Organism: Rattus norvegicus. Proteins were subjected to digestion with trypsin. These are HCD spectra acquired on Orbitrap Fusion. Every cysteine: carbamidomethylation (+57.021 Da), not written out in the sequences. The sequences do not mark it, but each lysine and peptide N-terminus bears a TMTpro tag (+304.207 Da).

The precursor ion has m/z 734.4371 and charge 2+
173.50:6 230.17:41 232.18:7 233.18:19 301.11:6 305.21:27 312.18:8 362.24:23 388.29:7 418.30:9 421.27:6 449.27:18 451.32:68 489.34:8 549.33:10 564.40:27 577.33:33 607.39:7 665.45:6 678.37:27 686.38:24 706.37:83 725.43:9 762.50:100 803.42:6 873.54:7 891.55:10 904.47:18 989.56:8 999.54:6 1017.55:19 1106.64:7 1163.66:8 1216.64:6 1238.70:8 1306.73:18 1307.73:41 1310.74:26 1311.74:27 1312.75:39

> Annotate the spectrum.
[(762.50, "y4"), (706.37, "b4"), (451.32, "y1"), (577.33, "b3"), (305.21, "cleaved tag"), (678.37, "a4"), (564.40, "y2"), (362.24, "b1"), (1017.55, "b7"), (449.27, "b2"), (904.47, "b6"), (549.33, "a3"), (891.55, "y5"), (725.43, "precursor-H2O(2+)"), (989.56, "a7"), (1106.64, "y7"), (873.54, "y5-H2O"), (665.45, "y3"), (421.27, "a2"), (999.54, "b7-H2O"), (803.42, "b5")]

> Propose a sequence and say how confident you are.
GSQEPTLK
Estimated probability: 0.99

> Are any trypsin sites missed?
No, none.

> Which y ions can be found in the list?
y1, y2, y3, y4, y5 and y7.

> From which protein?
F-actin monooxygenase (Mical3, A0A8I6A4K7), residues 1854 to 1861 (not unique: other genes encoding it, 1).

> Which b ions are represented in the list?
b1, b2, b3, b4, b5, b6 and b7.